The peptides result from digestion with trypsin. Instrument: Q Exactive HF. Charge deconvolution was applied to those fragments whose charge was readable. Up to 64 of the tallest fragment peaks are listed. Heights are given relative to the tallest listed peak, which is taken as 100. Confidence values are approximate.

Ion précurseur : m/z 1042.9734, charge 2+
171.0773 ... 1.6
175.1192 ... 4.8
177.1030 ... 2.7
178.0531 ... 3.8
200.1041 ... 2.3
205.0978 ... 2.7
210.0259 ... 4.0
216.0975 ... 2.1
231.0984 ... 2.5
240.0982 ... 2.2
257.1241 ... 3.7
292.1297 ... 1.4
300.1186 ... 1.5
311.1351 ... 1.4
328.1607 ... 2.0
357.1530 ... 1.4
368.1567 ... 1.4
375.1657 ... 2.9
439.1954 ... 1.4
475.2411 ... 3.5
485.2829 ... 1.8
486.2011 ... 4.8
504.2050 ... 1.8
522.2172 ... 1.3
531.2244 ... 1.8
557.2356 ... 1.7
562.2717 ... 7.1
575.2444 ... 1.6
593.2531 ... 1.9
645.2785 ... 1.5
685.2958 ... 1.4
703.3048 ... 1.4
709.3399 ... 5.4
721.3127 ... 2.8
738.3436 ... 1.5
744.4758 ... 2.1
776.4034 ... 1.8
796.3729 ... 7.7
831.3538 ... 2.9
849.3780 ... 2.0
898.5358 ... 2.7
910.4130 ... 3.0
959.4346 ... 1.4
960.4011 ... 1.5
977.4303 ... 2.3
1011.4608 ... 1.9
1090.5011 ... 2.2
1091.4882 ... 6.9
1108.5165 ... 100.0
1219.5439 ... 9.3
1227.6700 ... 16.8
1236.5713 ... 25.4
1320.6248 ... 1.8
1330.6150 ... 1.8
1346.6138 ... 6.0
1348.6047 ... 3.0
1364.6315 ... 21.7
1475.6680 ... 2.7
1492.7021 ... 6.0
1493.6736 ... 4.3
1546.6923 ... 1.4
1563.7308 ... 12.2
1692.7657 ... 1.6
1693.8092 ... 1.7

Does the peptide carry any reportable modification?
No, none.

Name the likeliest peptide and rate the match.
  GFSTEAQQQPTNSFSGGWR (99%)

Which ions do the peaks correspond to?
  175.1192 y1
  475.2411 y4
  562.2717 y5
  709.3399 y6
  796.3729 y7
  910.4130 y8
  1011.4608 y9
  1108.5165 y10
  1236.5713 y11
  1364.6315 y12
  1492.7021 y13
  1563.7308 y14
  1692.7657 y15
  205.0978 b2
  292.1297 b3
  522.2172 b5
  593.2531 b6
  721.3127 b7
  849.3780 b8
  977.4303 b9
  1090.5011 y10-18
  1091.4882 y10-17
  1219.5439 y11-17
  1346.6138 y12-18
  1475.6680 y13-17
  738.3436 y13-17(2+)
  1546.6923 y14-17
  375.1657 b4-18
  504.2050 b5-18
  575.2444 b6-18
  703.3048 b7-18
  831.3538 b8-18
  960.4011 b9-17
  177.1030 a2
  200.1041 internal AQ
  216.0975 internal TN
  231.0984 internal TE
  257.1241 internal QQ
  328.1607 internal AQQ

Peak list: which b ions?
b2, b3, b5, b6, b7, b8 and b9.

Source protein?
Protein GCN20 (GCN20, P43535, Saccharomyces cerevisiae), residues 355 to 373.